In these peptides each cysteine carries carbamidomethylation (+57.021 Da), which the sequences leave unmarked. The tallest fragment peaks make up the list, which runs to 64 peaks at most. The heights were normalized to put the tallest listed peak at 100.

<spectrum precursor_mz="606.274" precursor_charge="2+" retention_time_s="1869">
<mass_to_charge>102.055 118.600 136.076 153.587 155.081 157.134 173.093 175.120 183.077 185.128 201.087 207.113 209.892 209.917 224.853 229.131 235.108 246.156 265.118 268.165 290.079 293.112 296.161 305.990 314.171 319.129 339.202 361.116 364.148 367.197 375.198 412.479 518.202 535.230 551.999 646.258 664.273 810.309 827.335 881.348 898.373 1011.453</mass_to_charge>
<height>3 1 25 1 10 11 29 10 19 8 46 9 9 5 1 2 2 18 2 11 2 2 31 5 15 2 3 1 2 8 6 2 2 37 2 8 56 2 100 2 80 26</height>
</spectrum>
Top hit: EALAYECEAR
Confidence in the match: firm
Modified residues: only the fixed ones | Chemical formula: C50H78N14O19S | Backbone bonds with an ion: 8 of 9 | From protein: Uncharacterized protein (CD630_15810, Q186D6) | Neutral mass: 1210.533 Da | Stretches of unproven order: E1-A2
Peaks accounted for:
  102.055 a1
  136.076 immonium Y
  157.134 int AL-CO
  173.093 a2
  175.120 y1
  183.077 b2-H2O
  185.128 int AL
  201.087 b2
  207.113 int AY-CO
  229.131 y2-NH3
  235.108 int AY
  246.156 y2
  265.118 int YE-CO
  290.079 int EC
  293.112 int YE
  296.161 b3-H2O
  314.171 b3
  361.116 int CEA
  364.148 int AYE
  367.197 b4-H2O
  375.198 y3
  518.202 y4-NH3
  535.230 y4
  646.258 y5-H2O
  664.273 y5
  810.309 y6-NH3
  827.335 y6
  881.348 y7-NH3
  898.373 y7
  1011.453 y8

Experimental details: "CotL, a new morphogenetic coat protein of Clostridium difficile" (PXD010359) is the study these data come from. Source organism: Clostridioides difficile 630. Experimental condition: strain: 630; material: spores; extract: total spore proteins, urea 8 M. Protease: trypsin. Acquisition: HCD on Q Exactive HF.